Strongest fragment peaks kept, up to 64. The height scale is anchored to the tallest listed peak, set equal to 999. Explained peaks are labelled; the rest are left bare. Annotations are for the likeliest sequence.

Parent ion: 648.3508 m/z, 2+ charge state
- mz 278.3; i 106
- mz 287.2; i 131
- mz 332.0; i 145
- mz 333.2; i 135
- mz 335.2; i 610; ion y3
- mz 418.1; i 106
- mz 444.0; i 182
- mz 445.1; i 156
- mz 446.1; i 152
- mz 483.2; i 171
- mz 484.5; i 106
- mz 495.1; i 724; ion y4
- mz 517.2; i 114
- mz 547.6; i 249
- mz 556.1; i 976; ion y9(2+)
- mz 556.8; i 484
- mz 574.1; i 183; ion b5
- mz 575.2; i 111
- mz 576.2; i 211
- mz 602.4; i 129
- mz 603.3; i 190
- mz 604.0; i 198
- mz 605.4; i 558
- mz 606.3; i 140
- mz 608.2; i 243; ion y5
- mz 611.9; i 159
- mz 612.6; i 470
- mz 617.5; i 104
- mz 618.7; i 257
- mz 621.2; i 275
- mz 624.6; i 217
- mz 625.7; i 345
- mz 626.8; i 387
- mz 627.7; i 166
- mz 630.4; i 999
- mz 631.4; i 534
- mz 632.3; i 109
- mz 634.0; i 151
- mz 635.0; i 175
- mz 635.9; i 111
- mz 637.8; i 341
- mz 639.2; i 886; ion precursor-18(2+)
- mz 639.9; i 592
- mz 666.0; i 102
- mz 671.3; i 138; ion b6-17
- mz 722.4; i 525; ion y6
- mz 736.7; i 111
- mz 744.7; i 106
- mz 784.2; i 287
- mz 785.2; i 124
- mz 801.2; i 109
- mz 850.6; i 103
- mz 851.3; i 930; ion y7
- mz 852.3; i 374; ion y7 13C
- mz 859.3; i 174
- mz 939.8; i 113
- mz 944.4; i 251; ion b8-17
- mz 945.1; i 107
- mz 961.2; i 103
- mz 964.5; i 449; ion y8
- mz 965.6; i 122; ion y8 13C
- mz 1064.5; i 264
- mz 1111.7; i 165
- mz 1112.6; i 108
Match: LAFIENLC(+57.02)GPR(+6.02) [99%]
Molecular formula: C51[13C]6H92N16O16S
Calculated monoisotopic mass: 1294.6799 Da
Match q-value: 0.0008
Observed mass: 1294.687 Da

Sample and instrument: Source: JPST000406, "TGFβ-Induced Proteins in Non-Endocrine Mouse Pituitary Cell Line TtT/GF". Source organism: Mus musculus. Recorded for this sample: strain: TtT/GF; material: cultured cells; silac mix: vehicle (light) and SB431542 TGFβ receptor I inhibitor (heavy); fraction: fraction 11. Cleavage enzyme: trypsin. Source instrument: LTQ Orbitrap. Fragment tolerance: 0.5 m/z.